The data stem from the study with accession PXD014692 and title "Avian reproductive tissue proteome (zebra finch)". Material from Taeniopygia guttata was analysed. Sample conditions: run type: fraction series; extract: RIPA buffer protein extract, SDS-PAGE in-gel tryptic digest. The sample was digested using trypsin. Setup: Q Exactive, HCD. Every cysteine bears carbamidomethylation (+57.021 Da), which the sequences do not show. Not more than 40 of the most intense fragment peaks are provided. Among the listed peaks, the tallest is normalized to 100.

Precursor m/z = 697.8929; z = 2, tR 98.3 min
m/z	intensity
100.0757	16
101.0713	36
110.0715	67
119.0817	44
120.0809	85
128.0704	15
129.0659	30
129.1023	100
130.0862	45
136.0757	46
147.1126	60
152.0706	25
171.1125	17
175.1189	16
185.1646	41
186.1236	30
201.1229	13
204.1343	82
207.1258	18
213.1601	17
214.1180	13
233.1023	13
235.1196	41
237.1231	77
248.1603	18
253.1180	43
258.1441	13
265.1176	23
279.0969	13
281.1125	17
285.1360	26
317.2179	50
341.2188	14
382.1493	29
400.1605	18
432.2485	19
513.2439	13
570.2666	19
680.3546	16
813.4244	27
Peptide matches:
#1 LVQLQHLWETK 99%
Modified residues: none
Elemental formula: C65H103N17O17
Monoisotopic mass: 1393.7718 Da
Precursor error: -0.4 ppm
Explained intensity: 33%
Cleavages seen: 5 of 10
From protein: Solute carrier family 66 member 3 (A0A674H3X6)
Position in protein: 106-116
Ion assignments: 147.1126 y1; 248.1603 y2; 813.4244 y6; 213.1601 b2; 341.2188 b3; 129.1023 y1-18; 130.0862 y1-17; 185.1646 a2; 101.0713 imm Q; 110.0715 imm H